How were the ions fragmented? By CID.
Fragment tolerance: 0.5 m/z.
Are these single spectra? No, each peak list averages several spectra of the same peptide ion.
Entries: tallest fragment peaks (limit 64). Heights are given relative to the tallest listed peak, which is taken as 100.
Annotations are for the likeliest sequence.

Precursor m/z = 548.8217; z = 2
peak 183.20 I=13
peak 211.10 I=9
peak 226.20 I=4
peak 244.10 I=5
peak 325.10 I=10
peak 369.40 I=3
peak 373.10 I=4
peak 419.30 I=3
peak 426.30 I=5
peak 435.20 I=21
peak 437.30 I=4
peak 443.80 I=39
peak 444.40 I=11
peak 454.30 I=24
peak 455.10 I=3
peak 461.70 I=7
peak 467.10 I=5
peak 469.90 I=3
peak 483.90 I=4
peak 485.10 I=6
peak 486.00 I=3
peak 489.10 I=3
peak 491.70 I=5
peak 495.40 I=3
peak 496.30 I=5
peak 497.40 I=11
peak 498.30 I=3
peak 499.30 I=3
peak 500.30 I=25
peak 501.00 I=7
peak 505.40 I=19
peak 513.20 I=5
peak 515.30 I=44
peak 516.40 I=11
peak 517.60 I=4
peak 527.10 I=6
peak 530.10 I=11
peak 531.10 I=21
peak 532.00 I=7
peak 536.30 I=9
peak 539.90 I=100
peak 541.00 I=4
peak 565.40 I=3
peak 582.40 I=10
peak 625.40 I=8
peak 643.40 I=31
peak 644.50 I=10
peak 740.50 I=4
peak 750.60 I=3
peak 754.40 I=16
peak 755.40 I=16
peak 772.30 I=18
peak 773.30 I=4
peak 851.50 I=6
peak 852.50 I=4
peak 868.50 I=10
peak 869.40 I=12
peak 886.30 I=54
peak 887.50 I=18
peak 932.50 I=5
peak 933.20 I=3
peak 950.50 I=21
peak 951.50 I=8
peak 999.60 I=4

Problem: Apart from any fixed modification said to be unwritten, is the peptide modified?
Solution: Modifications to report: none.

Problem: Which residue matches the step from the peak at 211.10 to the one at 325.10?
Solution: The separation is 114.00, consistent with asparagine (N) at residue mass 114.04.

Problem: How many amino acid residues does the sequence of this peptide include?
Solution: The peptide is 10 residues long.

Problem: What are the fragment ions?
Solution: 515.30 y5; 643.40 y6; 772.30 y7; 886.30 y8; 443.80 y8++; 999.60 y9; 500.30 y9++; 211.10 b2; 325.10 b3; 454.30 b4; 582.40 b5; 851.50 b8; 950.50 b9; 625.40 y6-H2O; 754.40 y7-H2O; 868.50 y8-H2O; 869.40 y8-NH3; 437.30 b4-NH3; 565.40 b5-NH3; 932.50 b9-H2O; 183.20 a2; 539.90 prec-H2O++; 455.10 b4 isotope; 516.40 y5 isotope; 644.50 y6 isotope; 773.30 y7 isotope; 951.50 b9 isotope

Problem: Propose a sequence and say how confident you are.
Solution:
1. PLNEKPATVK 0.99

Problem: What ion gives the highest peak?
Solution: The ion at m/z 539.90 is prec-H2O++, corresponding to the whole peptide after loss of water.

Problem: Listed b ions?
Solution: b2, b3, b4, b5, b8 and b9.

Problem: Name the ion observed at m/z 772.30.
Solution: Ion y7 is the peak at m/z 772.30: the last 7 residues (EKPATVK), charge 1+.

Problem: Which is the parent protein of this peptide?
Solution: Small ribosomal subunit protein uS19A (rps1501, O94715), residues 76 to 85 (not unique: other genes encoding it, 1).